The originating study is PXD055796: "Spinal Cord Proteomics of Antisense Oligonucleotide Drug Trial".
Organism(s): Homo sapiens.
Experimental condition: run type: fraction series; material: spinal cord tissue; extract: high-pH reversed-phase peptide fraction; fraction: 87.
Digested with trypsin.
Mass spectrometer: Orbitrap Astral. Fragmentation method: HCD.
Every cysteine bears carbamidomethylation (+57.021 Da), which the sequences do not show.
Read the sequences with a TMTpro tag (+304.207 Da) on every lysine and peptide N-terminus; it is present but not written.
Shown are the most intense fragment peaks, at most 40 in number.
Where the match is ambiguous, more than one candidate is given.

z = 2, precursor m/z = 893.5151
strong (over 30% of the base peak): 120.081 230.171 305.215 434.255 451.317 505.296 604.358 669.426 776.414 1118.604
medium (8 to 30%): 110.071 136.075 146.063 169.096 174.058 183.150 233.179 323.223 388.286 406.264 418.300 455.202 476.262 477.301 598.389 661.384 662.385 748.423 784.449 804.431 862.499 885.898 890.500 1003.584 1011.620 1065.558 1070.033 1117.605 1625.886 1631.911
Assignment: EAVGDLLDAFK (very strong, 99%)
Calculated monoisotopic mass: 1785.0169 Da
Error: -0.7 ppm
Matched intensity: 57%
Bond coverage: 9 of 10
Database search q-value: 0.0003
Protein: Eukaryotic translation initiation factor 4 gamma 1 (EIF4G1, Q04637)
Species: Homo sapiens
Residues the ladder does not order: none
Identified fragments: {"451.32": "y1", "598.39": "y2", "669.43": "y3", "784.45": "y4", "434.26": "b1", "505.30": "b2", "604.36": "b3", "661.38": "b4", "776.41": "b5", "1117.61": "b8", "406.26": "a1", "477.30": "a2", "120.08": "imm(F)", "305.22": "cleaved tag"}